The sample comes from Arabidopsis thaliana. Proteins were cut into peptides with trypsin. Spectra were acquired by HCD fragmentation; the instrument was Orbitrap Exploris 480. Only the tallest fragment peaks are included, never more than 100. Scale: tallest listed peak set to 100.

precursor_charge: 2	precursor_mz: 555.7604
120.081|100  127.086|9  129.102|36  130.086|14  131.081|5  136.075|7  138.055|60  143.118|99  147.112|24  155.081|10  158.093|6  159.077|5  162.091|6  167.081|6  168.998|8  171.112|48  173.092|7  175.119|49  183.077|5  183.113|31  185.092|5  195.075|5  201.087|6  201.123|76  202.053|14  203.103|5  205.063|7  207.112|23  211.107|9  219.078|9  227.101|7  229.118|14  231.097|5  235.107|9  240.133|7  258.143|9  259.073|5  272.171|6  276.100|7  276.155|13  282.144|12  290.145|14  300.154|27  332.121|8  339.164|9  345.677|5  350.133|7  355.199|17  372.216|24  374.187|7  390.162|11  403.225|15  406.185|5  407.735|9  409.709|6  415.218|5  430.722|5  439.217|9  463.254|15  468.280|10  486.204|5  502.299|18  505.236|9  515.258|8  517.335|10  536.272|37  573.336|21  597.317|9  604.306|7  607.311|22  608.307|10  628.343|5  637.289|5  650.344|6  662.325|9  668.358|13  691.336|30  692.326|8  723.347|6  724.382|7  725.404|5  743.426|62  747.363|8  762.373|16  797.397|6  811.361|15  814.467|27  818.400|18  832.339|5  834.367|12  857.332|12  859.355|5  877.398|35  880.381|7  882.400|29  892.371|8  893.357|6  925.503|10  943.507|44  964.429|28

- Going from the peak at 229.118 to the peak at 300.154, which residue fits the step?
  A gap of 71.036 fits alanine (A), residue mass 71.037.

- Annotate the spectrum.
  y1 +K at 147.112, y2 +E at 276.155, y3 +Y at 439.217, y4 +P at 536.272, y5 +A at 607.311, y7 +GM(ox) at 811.361, y7^2+ at 406.185, y8 +A at 882.400, b2 +EV at 229.118, b3 +A at 300.154, y1-H2O at 129.102, y1-NH3 at 130.086, y2-H2O at 258.143, y7-CH4SO at 747.363, y7-CH4SO^2+ at 374.187, y8-CH4SO at 818.400, b2-H2O at 211.107, b3-H2O at 282.144, b4-H2O at 339.164, b5-H2O at 486.204, a2 at 201.123, internal AGM(ox) at 276.100, internal PYE at 390.162, Y immonium at 136.075

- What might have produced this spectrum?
  EVAGM(ox)APYEK
Conf.: confident, 99%

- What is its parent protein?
  Large ribosomal subunit protein eL36z (RPL36A, O80929), residues 49 to 58; it is shared, with other genes numbering 3.

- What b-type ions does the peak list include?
  b2 and b3.

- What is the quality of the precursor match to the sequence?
  The m/z should be 555.7604 in theory, so the error is -0.1 ppm.